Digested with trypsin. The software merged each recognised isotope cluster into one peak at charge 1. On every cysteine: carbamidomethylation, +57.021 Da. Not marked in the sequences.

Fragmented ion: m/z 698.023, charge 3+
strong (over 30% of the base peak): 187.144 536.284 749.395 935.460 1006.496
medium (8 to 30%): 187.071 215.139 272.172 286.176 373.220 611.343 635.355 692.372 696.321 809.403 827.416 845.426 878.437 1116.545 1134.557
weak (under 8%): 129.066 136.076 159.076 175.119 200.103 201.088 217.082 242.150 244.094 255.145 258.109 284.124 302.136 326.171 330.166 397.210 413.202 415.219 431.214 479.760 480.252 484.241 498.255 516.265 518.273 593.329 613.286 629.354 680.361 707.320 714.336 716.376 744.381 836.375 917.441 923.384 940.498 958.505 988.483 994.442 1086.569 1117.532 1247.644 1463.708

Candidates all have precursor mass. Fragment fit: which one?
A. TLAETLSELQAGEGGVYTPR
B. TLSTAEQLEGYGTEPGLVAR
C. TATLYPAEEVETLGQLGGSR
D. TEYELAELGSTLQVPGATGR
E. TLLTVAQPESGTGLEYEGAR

It is A, TLAETLSELQAGEGGVYTPR. The matched b and y ions number 21 for A, 3 for B, 1 for C, 4 for D and 2 for E.

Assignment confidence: 99%
Explained peaks: 175.119 = y1, 272.172 = y2, 373.220 = y3, 536.284 = y4, 635.355 = y5, 692.372 = y6, 749.395 = y7, 878.437 = y8, 935.460 = y9, 1006.496 = y10, 1134.557 = y11, 1247.644 = y12, 1463.708 = y14, 215.139 = b2, 286.176 = b3, 415.219 = b4, 516.265 = b5, 629.354 = b6, 845.426 = b8, 958.505 = b9, 1086.569 = b10, 255.145 = y2-NH3, 518.273 = y4-H2O, 917.441 = y9-H2O, 988.483 = y10-H2O, 1116.545 = y11-H2O, 1117.532 = y11-NH3, 397.210 = b4-H2O, 498.255 = b5-H2O, 611.343 = b6-H2O, 827.416 = b8-H2O, 940.498 = b9-H2O, 187.144 = a2, 129.066 = internal AG, 159.076 = internal GE-CO, 187.071 = internal GE, 200.103 = internal QA, 201.088 = internal AE, 217.082 = internal SE, 242.150 = internal LQ, 244.094 = internal GEG, 258.109 = internal AGE, 284.124 = internal AET-H2O, 302.136 = internal AET, 330.166 = internal LSE, 431.214 = internal ETLS, 136.076 = immonium Y